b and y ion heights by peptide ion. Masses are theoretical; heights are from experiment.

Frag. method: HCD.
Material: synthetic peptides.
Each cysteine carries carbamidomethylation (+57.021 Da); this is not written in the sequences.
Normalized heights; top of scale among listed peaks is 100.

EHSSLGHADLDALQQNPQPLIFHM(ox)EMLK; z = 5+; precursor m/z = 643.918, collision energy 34
147.113 30 y1
260.197 7 y2
267.109 26 b2
354.141 15 b3
500.596 8 y12+++
581.760 66 b11++
617.278 100 b12++
637.835 34 y10++
667.315 11 y5
673.820 14 b13++
750.391 30 y12++
951.443 19 y7
1064.527 9 y8
1233.549 22 b12
1274.664 40 y10
1346.634 13 b13

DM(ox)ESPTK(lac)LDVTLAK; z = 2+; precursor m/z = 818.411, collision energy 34
147.113 29 y1
218.150 40 y2
263.070 100 b2
331.234 13 y3
392.112 44 b3
432.282 27 y4
479.144 19 b4
531.350 26 y5
579.342 15 y10++
646.377 29 y6
759.461 21 y7
959.577 17 y8
1060.625 21 y9
1157.678 70 y10
1244.710 25 y11
1373.752 15 y12

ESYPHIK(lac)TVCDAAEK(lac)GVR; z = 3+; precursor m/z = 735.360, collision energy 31
175.119 79 y1
217.082 24 b2
274.187 17 y2
330.687 7 y5++
331.209 31 y3
380.145 5 b3
401.725 4 y7++
464.232 17 b7++
514.756 10 b8++
531.325 53 y4
564.290 15 b9++
588.788 6 y10++
660.367 79 y5
727.341 28 b6
731.405 100 y6
737.338 5 b12++
802.442 59 y7
912.967 4 y15++
917.469 73 y8
927.457 12 b7
965.946 1 b16++
1028.505 13 b8
1077.499 3 y9
1127.573 26 b9

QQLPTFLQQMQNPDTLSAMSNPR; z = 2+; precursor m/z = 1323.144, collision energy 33
175.119 45 y1
257.124 59 b2
272.172 44 y2
370.208 29 b3
762.356 54 y7
875.440 22 y8
976.488 61 y9
1188.568 100 y11
1302.611 57 y12
1430.669 19 y13
1561.710 34 y14

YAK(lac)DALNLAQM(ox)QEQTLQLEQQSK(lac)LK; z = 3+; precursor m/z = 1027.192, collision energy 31
147.113 56 y1
260.197 23 y2
274.176 11 y4++
402.235 2 y6++
435.224 65 b3
460.313 36 y3
481.253 11 b8++
547.345 62 y4
550.251 35 b4
587.327 19 y9++
621.288 31 b5
643.869 9 y10++
654.319 24 b11++
675.404 36 y5
694.393 4 y11++
734.372 52 b6
782.869 6 b13++
803.462 37 y6
848.415 22 b7
897.422 23 b15++
932.505 100 y7
961.499 62 b8
1017.994 18 b17++
1024.520 7 y16++
1032.536 22 b9
1045.589 88 y8
1173.647 74 y9
1267.116 9 b21++
1286.731 45 y10
1307.630 8 b11
1387.779 30 y11
1515.838 17 y12
1644.880 17 y13
1919.974 3 y15

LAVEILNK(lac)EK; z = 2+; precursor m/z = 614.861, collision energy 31
147.113 15 y1
185.128 100 b2
276.155 7 y2
284.197 20 b3
352.203 3 y5++
408.745 1 y6++
413.239 19 b4
473.266 1 y7++
476.271 15 y3
522.800 5 y8++
526.324 5 b5
590.314 41 y4
639.408 1 b6
703.398 60 y5
753.451 1 b7
816.483 65 y6
945.525 63 y7
1044.594 35 y8
1115.631 15 y9

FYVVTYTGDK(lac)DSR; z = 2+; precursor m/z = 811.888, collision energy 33
175.119 36 y1
262.151 35 y2
311.139 100 b2
377.178 6 y3
410.207 29 b3
577.294 14 y4
692.321 6 y5
724.833 7 b12++
749.342 26 y6
850.390 33 y7
1013.453 32 y8
1114.501 75 y9
1213.570 47 y10
1312.638 23 y11
1448.658 18 b12

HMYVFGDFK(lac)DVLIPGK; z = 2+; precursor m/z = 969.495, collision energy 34
147.113 20 y1
204.134 34 y2
269.107 42 b2
301.187 100 y3
414.271 7 y4
432.170 18 b3
531.238 15 b4
678.307 9 b5
735.328 6 b6
850.355 12 b7
997.424 14 b8
1197.540 8 b9
1312.567 26 b10
1411.635 15 b11
1524.719 9 b12
1637.803 3 b13

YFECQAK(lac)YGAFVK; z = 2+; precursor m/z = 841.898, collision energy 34
147.113 38 y1
246.181 34 y2
311.139 79 b2
393.250 41 y3
440.182 24 b3
464.287 21 y4
521.308 80 y5
684.372 99 y6
884.488 63 y7
955.525 100 y8
1083.583 39 y9
1219.509 2 b9

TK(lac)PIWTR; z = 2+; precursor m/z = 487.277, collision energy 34
175.119 25 y1
276.167 2 y2
302.171 9 b2
336.695 6 y5++
462.246 10 y3
575.330 6 y4
672.383 100 y5

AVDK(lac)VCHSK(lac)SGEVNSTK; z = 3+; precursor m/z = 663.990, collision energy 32
168.100 3 y3++
171.113 100 b2
225.121 6 y4++
248.160 15 y2
286.140 24 b3
335.193 20 y3
449.235 23 y4
485.227 12 b8++
486.256 12 b4
548.304 21 y5
585.324 2 b5
623.307 37 y11++
628.801 6 b10++
657.311 4 b11++
677.346 2 y6
734.368 33 y7
745.355 4 b6
821.400 40 y8
871.904 4 b15++
969.446 63 b8
1021.516 12 y9
1108.548 31 y10
1245.607 16 y11
1405.638 1 y12

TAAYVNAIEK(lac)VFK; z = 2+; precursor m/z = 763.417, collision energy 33
147.113 16 y1
173.092 87 b2
244.129 100 b3
294.181 21 y2
393.250 15 y3
407.193 25 b4
506.261 6 b5
510.790 1 y8++
593.366 27 y4
620.304 1 b6
691.341 4 b7
722.408 38 y5
835.492 37 y6
906.529 36 y7
1020.572 99 y8
1119.641 66 y9
1282.704 24 y10
1353.741 16 y11
1424.778 1 y12